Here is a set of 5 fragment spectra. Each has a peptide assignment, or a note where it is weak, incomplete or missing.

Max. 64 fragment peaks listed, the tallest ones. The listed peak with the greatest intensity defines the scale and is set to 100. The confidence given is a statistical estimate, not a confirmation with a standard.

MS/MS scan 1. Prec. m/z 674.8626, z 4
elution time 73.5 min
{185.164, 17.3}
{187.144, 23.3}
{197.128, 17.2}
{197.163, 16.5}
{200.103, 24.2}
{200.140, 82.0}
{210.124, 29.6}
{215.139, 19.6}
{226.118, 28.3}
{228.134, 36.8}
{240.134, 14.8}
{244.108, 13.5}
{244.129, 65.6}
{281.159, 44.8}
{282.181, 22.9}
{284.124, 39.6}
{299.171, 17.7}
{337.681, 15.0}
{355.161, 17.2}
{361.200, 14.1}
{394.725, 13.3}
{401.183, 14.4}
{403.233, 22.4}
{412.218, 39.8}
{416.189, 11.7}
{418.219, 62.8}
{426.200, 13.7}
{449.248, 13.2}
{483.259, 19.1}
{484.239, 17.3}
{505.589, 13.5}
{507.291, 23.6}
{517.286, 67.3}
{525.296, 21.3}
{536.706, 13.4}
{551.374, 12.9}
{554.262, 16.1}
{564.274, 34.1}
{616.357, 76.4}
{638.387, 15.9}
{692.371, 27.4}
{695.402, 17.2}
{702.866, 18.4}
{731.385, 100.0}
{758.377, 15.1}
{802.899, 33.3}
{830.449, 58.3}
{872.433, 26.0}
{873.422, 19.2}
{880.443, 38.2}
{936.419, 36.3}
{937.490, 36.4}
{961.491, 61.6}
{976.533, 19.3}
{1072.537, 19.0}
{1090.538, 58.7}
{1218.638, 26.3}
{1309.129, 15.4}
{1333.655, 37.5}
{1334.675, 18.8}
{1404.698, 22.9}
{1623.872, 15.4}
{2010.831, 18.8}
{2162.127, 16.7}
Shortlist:
1) QVAPADKIIGVAQADKEMVDVVGWR selected as M+1: 99%
Backbone bonds with an ion: 14 of 24; Observed mass: 2695.421 Da (M+1 peak)
Identified fragments:
{185.164, 17.3} = ?
{187.144, 23.3} = ?
{197.128, 17.2} = ?
{197.163, 16.5} = ?
{200.103, 24.2} = internal AQ
{200.140, 82.0} = a(2)
{210.124, 29.6} = b(2)-H2O
{215.139, 19.6} = ?
{226.118, 28.3} = ?
{228.134, 36.8} = b(2)
{240.134, 14.8} = internal APA
{244.108, 13.5} = internal GW
{244.129, 65.6} = internal DK
{281.159, 44.8} = b(3)-H2O
{282.181, 22.9} = ?
{284.124, 39.6} = internal PAD
{299.171, 17.7} = b(3)
{337.681, 15.0} = ?
{355.161, 17.2} = internal APAD
{361.200, 14.1} = y(2)
{394.725, 13.3} = ?
{401.183, 14.4} = ?
{403.233, 22.4} = b(8)-H2O(2+)
{412.218, 39.8} = internal PADK
{416.189, 11.7} = ?
{418.219, 62.8} = y(3)
{426.200, 13.7} = ?
{449.248, 13.2} = b(5)-H2O
{483.259, 19.1} = ?
{484.239, 17.3} = ?
{505.589, 13.5} = ?
{507.291, 23.6} = ?
{517.286, 67.3} = y(4)
{525.296, 21.3} = ?
{536.706, 13.4} = ?
{551.374, 12.9} = ?
{554.262, 16.1} = ?
{564.274, 34.1} = b(6)-H2O
{616.357, 76.4} = y(5)
{638.387, 15.9} = internal PADKII
{692.371, 27.4} = b(7)-H2O
{695.402, 17.2} = ?
{702.866, 18.4} = ?
{731.385, 100.0} = y(6)
{758.377, 15.1} = ?
{802.899, 33.3} = ?
{830.449, 58.3} = y(7)
{872.433, 26.0} = ?
{873.422, 19.2} = ?
{880.443, 38.2} = y(16)(2+)
{936.419, 36.3} = ?
{937.490, 36.4} = ?
{961.491, 61.6} = y(8)
{976.533, 19.3} = ?
{1072.537, 19.0} = ?
{1090.538, 58.7} = y(9)
{1218.638, 26.3} = y(10)
{1309.129, 15.4} = ?
{1333.655, 37.5} = y(11)
{1334.675, 18.8} = ?
{1404.698, 22.9} = y(12)
{1623.872, 15.4} = ?
{2010.831, 18.8} = ?
{2162.127, 16.7} = b(21)-NH3

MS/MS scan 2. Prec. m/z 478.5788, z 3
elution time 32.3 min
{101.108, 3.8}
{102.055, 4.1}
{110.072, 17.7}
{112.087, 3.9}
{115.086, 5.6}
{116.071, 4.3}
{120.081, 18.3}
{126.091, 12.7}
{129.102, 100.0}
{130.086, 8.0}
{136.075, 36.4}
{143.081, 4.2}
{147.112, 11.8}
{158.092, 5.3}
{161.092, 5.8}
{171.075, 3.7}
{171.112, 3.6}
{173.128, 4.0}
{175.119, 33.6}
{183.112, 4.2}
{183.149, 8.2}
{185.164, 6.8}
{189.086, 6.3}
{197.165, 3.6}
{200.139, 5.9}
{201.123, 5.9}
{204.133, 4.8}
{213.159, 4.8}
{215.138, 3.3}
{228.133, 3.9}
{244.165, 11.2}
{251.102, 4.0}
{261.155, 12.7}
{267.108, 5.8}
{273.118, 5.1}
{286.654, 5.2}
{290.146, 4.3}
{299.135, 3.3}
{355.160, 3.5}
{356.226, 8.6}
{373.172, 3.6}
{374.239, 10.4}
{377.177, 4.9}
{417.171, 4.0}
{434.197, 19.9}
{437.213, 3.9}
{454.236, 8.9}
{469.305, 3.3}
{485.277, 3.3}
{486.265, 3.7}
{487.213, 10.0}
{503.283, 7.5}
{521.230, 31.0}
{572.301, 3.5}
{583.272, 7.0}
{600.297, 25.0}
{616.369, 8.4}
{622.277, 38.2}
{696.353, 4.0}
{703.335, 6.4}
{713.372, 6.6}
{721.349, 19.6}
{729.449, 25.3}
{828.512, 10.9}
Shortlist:
1) DEKNILVTSGSDR: 99%
Backbone bonds with an ion: 10 of 12; Observed mass: 1432.715 Da
Identified fragments:
{101.108, 3.8} = imm(K)
{102.055, 4.1} = imm(E)
{110.072, 17.7} = ?
{112.087, 3.9} = imm(R-NH3)
{115.086, 5.6} = ?
{116.071, 4.3} = ?
{120.081, 18.3} = ?
{126.091, 12.7} = ?
{129.102, 100.0} = ?
{130.086, 8.0} = ?
{136.075, 36.4} = ?
{143.081, 4.2} = ?
{147.112, 11.8} = ?
{158.092, 5.3} = y(1)-NH3
{161.092, 5.8} = ?
{171.075, 3.7} = ?
{171.112, 3.6} = ?
{173.128, 4.0} = ?
{175.119, 33.6} = y(1)
{183.112, 4.2} = ?
{183.149, 8.2} = ?
{185.164, 6.8} = ?
{189.086, 6.3} = ?
{197.165, 3.6} = ?
{200.139, 5.9} = ?
{201.123, 5.9} = ?
{204.133, 4.8} = ?
{213.159, 4.8} = ?
{215.138, 3.3} = ?
{228.133, 3.9} = ?
{244.165, 11.2} = ?
{251.102, 4.0} = ?
{261.155, 12.7} = ?
{267.108, 5.8} = ?
{273.118, 5.1} = y(2)-NH3
{286.654, 5.2} = ?
{290.146, 4.3} = y(2)
{299.135, 3.3} = ?
{355.160, 3.5} = b(3)-H2O
{356.226, 8.6} = internal KNI
{373.172, 3.6} = b(3)
{374.239, 10.4} = ?
{377.177, 4.9} = y(3)
{417.171, 4.0} = y(4)-NH3
{434.197, 19.9} = y(4)
{437.213, 3.9} = ?
{454.236, 8.9} = ?
{469.305, 3.3} = ?
{485.277, 3.3} = ?
{486.265, 3.7} = ?
{487.213, 10.0} = b(4)
{503.283, 7.5} = ?
{521.230, 31.0} = y(5)
{572.301, 3.5} = a(5)
{583.272, 7.0} = b(5)-NH3
{600.297, 25.0} = b(5)
{616.369, 8.4} = ?
{622.277, 38.2} = y(6)
{696.353, 4.0} = b(6)-NH3
{703.335, 6.4} = y(7)-H2O
{713.372, 6.6} = ?
{721.349, 19.6} = y(7)
{729.449, 25.3} = ?
{828.512, 10.9} = ?

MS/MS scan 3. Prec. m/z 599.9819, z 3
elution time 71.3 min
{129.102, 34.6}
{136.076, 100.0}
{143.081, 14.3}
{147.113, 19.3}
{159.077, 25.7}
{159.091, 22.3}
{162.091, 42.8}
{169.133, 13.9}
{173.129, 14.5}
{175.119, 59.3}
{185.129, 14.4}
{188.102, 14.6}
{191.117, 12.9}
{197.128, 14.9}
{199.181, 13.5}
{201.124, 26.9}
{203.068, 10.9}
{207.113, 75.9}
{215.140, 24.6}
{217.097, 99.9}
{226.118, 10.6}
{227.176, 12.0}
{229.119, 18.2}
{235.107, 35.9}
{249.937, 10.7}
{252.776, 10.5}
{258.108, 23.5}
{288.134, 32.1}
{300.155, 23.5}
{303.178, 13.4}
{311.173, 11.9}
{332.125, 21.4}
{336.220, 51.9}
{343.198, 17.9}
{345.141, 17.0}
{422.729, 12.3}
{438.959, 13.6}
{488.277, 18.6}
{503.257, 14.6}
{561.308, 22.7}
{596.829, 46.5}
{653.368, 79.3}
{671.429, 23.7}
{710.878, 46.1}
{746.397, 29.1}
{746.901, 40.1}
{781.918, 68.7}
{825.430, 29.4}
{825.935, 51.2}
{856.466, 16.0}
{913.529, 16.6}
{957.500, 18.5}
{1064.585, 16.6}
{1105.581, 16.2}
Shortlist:
1) FSAADIAFTSDLINRR selected as M+1: 99%
Backbone bonds with an ion: 9 of 15; Observed mass: 1796.924 Da (M+1 peak)
Identified fragments:
{129.102, 34.6} = ?
{136.076, 100.0} = ?
{143.081, 14.3} = internal AA
{147.113, 19.3} = ?
{159.077, 25.7} = internal SA
{159.091, 22.3} = ?
{162.091, 42.8} = ?
{169.133, 13.9} = ?
{173.129, 14.5} = ?
{175.119, 59.3} = y(1)
{185.129, 14.4} = internal IA
{188.102, 14.6} = ?
{191.117, 12.9} = ?
{197.128, 14.9} = ?
{199.181, 13.5} = internal LI-CO
{201.124, 26.9} = internal DI-CO
{203.068, 10.9} = internal SD
{207.113, 75.9} = a(2)
{215.140, 24.6} = ?
{217.097, 99.9} = b(2)-H2O
{226.118, 10.6} = ?
{227.176, 12.0} = internal LI
{229.119, 18.2} = internal DI
{235.107, 35.9} = b(2)
{249.937, 10.7} = ?
{252.776, 10.5} = ?
{258.108, 23.5} = internal AAD
{288.134, 32.1} = b(3)-H2O
{300.155, 23.5} = internal ADI
{303.178, 13.4} = ?
{311.173, 11.9} = ?
{332.125, 21.4} = ?
{336.220, 51.9} = y(5)(2+)
{343.198, 17.9} = ?
{345.141, 17.0} = internal SAAD
{422.729, 12.3} = ?
{438.959, 13.6} = ?
{488.277, 18.6} = ?
{503.257, 14.6} = ?
{561.308, 22.7} = y(9)(2+)
{596.829, 46.5} = y(10)(2+)
{653.368, 79.3} = y(11)(2+)
{671.429, 23.7} = y(5)
{710.878, 46.1} = y(12)(2+)
{746.397, 29.1} = y(13)(2+)
{746.901, 40.1} = y(13)(2+) 13C
{781.918, 68.7} = y(14)(2+)
{825.430, 29.4} = y(15)(2+)
{825.935, 51.2} = y(15)(2+) 13C
{856.466, 16.0} = y(7)-NH3
{913.529, 16.6} = ?
{957.500, 18.5} = y(8)-NH3
{1064.585, 16.6} = ?
{1105.581, 16.2} = ?

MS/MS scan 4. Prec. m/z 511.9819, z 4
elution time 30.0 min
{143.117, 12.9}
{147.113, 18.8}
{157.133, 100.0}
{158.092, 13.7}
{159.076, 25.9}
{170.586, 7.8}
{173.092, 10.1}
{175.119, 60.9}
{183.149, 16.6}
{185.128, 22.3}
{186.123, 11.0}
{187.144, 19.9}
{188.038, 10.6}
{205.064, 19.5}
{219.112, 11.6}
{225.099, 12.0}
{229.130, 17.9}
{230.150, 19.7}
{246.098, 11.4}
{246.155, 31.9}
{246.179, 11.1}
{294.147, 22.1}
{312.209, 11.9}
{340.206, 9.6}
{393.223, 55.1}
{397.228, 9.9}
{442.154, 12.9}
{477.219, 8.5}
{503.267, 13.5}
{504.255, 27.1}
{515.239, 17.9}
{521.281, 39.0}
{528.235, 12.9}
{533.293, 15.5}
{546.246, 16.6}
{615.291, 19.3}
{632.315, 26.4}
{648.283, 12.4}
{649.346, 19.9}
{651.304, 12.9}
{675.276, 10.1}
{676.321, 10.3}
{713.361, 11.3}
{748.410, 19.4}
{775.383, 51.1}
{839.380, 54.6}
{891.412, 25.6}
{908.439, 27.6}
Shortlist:
1) GM[Oxidation]TKEEYGSHC[Carbamidomethyl]VQQFAR selected as M+1: 99%
Backbone bonds with an ion: 8 of 16; Observed mass: 2043.898 Da (M+1 peak)
Identified fragments:
{143.117, 12.9} = ?
{147.113, 18.8} = ?
{157.133, 100.0} = ?
{158.092, 13.7} = y(1)-NH3
{159.076, 25.9} = ?
{170.586, 7.8} = ?
{173.092, 10.1} = ?
{175.119, 60.9} = y(1)
{183.149, 16.6} = ?
{185.128, 22.3} = ?
{186.123, 11.0} = ?
{187.144, 19.9} = ?
{188.038, 10.6} = ?
{205.064, 19.5} = b(2)
{219.112, 11.6} = ?
{225.099, 12.0} = ?
{229.130, 17.9} = y(2)-NH3
{230.150, 19.7} = ?
{246.098, 11.4} = ?
{246.155, 31.9} = y(2)
{246.179, 11.1} = ?
{294.147, 22.1} = ?
{312.209, 11.9} = ?
{340.206, 9.6} = ?
{393.223, 55.1} = y(3)
{397.228, 9.9} = ?
{442.154, 12.9} = ?
{477.219, 8.5} = ?
{503.267, 13.5} = ?
{504.255, 27.1} = y(4)-NH3
{515.239, 17.9} = ?
{521.281, 39.0} = y(4)
{528.235, 12.9} = ?
{533.293, 15.5} = ?
{546.246, 16.6} = ?
{615.291, 19.3} = ?
{632.315, 26.4} = y(5)-NH3
{648.283, 12.4} = ?
{649.346, 19.9} = y(5)
{651.304, 12.9} = ?
{675.276, 10.1} = ?
{676.321, 10.3} = ?
{713.361, 11.3} = ?
{748.410, 19.4} = y(6)
{775.383, 51.1} = ?
{839.380, 54.6} = ?
{891.412, 25.6} = y(7)-NH3
{908.439, 27.6} = y(7)

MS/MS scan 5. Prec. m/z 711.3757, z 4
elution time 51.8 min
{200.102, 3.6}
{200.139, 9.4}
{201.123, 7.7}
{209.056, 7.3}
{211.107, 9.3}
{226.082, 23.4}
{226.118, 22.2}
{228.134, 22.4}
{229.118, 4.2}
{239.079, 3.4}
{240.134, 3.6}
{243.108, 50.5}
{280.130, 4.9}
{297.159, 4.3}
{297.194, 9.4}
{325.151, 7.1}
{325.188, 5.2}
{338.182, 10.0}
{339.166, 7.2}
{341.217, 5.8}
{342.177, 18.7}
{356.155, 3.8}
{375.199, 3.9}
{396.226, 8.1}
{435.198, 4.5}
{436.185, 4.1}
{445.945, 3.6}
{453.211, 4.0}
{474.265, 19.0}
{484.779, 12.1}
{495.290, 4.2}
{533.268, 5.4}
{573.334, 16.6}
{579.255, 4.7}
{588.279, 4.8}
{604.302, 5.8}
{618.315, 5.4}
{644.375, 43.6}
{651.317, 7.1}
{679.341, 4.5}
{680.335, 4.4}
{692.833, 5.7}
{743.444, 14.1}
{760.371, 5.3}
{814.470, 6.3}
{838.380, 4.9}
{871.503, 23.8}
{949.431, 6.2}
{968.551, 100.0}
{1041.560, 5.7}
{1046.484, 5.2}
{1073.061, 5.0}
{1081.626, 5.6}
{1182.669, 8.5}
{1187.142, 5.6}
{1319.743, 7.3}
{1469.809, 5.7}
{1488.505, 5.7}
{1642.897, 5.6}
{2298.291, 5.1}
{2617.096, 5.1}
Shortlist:
1) NQAQVEDMKGVHSVHVLPGAVAVVAER selected as M+2: 80%
2) NQAQ[Deamidated]VEDMKGVHSVHVLPGAVAVVAER selected as M+1: 10%
Deamidation and a 13C precursor both add about 1 Da.
Observed mass: 2841.474 Da (M+2 peak)
Identified fragments for the first candidate:
{200.102, 3.6} = internal QA
{200.139, 9.4} = internal QV-CO
{201.123, 7.7} = internal VE-CO
{209.056, 7.3} = ?
{211.107, 9.3} = internal VE-H2O
{226.082, 23.4} = b(2)-NH3
{226.118, 22.2} = internal PGA
{228.134, 22.4} = internal QV
{229.118, 4.2} = internal VE
{239.079, 3.4} = ?
{240.134, 3.6} = ?
{243.108, 50.5} = b(2)
{280.130, 4.9} = ?
{297.159, 4.3} = ?
{297.194, 9.4} = ?
{325.151, 7.1} = ?
{325.188, 5.2} = internal PGAV
{338.182, 10.0} = ?
{339.166, 7.2} = ?
{341.217, 5.8} = internal AVAV
{342.177, 18.7} = ?
{356.155, 3.8} = ?
{375.199, 3.9} = y(3)
{396.226, 8.1} = internal PGAVA
{435.198, 4.5} = ?
{436.185, 4.1} = ?
{445.945, 3.6} = ?
{453.211, 4.0} = ?
{474.265, 19.0} = y(4)
{484.779, 12.1} = y(10)(2+)
{495.290, 4.2} = internal PGAVAV
{533.268, 5.4} = ?
{573.334, 16.6} = y(5)
{579.255, 4.7} = ?
{588.279, 4.8} = ?
{604.302, 5.8} = ?
{618.315, 5.4} = ?
{644.375, 43.6} = y(6)
{651.317, 7.1} = ?
{679.341, 4.5} = ?
{680.335, 4.4} = ?
{692.833, 5.7} = ?
{743.444, 14.1} = y(7)
{760.371, 5.3} = ?
{814.470, 6.3} = y(8)
{838.380, 4.9} = ?
{871.503, 23.8} = y(9)
{949.431, 6.2} = ?
{968.551, 100.0} = y(10)
{1041.560, 5.7} = ?
{1046.484, 5.2} = ?
{1073.061, 5.0} = ?
{1081.626, 5.6} = y(11)
{1182.669, 8.5} = ?
{1187.142, 5.6} = ?
{1319.743, 7.3} = ?
{1469.809, 5.7} = ?
{1488.505, 5.7} = ?
{1642.897, 5.6} = ?
{2298.291, 5.1} = ?
{2617.096, 5.1} = ?

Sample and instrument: The proteins had been digested by trypsin. Instrument: Q Exactive, HCD.